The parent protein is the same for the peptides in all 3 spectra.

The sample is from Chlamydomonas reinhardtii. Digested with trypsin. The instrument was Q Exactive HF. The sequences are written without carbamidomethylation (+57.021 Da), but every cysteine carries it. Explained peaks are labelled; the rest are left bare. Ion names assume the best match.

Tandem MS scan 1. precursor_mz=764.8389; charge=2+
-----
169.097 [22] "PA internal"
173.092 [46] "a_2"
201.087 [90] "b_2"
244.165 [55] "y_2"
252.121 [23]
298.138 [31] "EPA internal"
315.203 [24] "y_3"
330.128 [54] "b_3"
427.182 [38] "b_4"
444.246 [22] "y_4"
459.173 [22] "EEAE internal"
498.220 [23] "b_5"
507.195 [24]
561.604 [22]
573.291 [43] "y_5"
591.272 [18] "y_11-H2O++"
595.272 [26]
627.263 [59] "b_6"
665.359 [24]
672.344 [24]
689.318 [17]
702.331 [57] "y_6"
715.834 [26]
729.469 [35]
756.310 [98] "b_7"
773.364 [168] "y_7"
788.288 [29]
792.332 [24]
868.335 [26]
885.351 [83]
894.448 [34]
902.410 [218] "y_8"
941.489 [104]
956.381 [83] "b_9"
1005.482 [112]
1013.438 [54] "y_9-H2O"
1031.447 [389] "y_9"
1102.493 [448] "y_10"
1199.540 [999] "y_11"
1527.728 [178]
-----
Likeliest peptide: AEEPAEEAEEEAPK, near certain, 99%

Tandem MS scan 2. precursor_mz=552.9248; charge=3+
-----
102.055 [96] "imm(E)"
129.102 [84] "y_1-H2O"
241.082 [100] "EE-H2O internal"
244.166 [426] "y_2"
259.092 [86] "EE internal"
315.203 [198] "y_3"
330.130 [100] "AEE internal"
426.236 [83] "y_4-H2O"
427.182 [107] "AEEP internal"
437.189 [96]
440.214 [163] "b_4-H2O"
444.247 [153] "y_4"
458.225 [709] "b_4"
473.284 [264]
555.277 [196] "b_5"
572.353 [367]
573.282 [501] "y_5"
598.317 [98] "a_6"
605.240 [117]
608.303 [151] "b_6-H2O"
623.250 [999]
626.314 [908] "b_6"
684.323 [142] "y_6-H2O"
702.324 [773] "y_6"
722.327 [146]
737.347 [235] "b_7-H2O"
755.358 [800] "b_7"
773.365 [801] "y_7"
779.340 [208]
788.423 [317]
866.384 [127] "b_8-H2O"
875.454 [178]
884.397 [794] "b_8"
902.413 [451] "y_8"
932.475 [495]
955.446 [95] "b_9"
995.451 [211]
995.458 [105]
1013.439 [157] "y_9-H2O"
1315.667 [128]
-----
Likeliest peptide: KAEEPAEEAEEEAPK, near certain, 99%

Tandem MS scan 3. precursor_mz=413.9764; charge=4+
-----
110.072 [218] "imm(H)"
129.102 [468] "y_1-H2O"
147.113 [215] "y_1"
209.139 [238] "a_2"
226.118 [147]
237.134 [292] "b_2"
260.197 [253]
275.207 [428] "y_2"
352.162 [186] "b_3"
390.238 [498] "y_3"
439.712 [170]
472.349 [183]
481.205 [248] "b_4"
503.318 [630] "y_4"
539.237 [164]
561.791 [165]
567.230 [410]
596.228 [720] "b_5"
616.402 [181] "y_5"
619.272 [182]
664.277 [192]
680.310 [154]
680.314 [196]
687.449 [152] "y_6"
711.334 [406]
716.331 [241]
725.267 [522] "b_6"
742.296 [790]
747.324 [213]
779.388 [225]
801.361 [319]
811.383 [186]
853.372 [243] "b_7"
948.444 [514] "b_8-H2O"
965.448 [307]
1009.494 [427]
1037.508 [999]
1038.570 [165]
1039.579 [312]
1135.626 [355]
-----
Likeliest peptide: HVDEDEKLALLDKK, near certain, 99%

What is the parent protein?
Nop domain-containing protein (CHLRE_10g441400v5, A0A2K3DAI9).

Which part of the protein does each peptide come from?
HVDEDEKLALLDKK (79-92), KAEEPAEEAEEEAPK (455-469), AEEPAEEAEEEAPK (456-469).

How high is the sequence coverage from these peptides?
Residues covered: 29; residues in the protein: 508; coverage: 6%.